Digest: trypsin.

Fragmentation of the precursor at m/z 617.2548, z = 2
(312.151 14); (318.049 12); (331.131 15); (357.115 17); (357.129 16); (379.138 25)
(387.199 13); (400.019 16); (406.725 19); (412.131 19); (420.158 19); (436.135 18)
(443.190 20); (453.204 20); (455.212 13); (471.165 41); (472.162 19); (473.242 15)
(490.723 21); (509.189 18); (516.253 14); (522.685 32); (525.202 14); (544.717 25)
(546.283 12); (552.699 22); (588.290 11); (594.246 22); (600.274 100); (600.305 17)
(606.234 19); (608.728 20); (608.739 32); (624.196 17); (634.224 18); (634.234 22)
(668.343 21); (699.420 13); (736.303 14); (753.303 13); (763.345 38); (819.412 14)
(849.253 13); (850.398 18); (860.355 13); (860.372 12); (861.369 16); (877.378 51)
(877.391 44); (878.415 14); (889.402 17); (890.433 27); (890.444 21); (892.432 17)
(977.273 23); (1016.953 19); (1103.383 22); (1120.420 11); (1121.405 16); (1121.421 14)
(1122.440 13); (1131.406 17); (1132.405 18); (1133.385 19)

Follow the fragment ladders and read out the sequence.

Taking the precursor at m/z 617.2548 with its charge of 2+, we get a neutral mass of 1232.495 Da.

We read the y series from the C-terminus, starting from water plus a proton (19.018):
y? 453.204: +434.186 = a gap, left open
y? 600.274: +147.070 = F
y? 763.345: +163.071 = Y
y? 877.378: +114.033 = N
y? 1120.420: +243.042 = Y(+79.97)
MH+ - last y ion: 113.08 = L/I

The b-ion series, read from the N-terminus, with a start of 1.007 (one proton):
b? 357.115: +356.108 = a gap, left open
b? 471.165: +114.050 = N
b? 634.224: +163.059 = Y

These steps get as far as LY(ph)NYF<gap 434.186>, leaving the gaps open. I and L are not distinguished.

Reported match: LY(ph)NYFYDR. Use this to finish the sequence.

- YDR: calculated 434.191, observed 434.186
Its calculated mass is 1232.490 Da, and the precursor gives 1232.495.

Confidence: near certain
Ions assigned: b2 357.115 | y3 453.204 | b3 471.165 | y4 600.274 | precursor-NH3^2 608.739 | b4 634.224 | y5 763.345 | y6-NH3 860.355 | y6 877.378 | y7-NH3 1103.383 | y7 1120.420 | y7+i 1121.421